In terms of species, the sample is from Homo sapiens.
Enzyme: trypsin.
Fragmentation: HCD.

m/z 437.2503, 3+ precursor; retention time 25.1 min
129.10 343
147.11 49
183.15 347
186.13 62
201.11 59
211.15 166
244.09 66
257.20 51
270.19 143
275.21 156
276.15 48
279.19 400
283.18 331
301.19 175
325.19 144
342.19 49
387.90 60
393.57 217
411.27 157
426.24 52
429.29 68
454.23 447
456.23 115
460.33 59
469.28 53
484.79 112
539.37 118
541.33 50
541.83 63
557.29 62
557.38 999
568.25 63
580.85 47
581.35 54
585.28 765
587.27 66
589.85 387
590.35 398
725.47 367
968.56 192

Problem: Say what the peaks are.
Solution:
147.11 y1+
275.21 y2+
460.33 y4+
557.38 y5+
279.19 y5++
725.47 y7+
968.56 y9+
484.79 y9++
541.33 y10++
589.85 y11++
393.57 y11+++
342.19 b3+
456.23 b4+
585.28 b5+
129.10 y1-H2O+
257.20 y2-H2O+
580.85 y11-H2O++
568.25 b5-NH3+
201.11 a2+
183.15 int. PI-CO
186.13 int. GK
211.15 int. PI
244.09 int. NE
283.18 int. PGK
325.19 int. PIN
411.27 int. PGKK
454.23 int. PINE
541.83 y10++ isotope
581.35 y11-H2O++ isotope
590.35 y11++ isotope

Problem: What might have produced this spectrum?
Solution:
* MPINEPAPGKKK, very high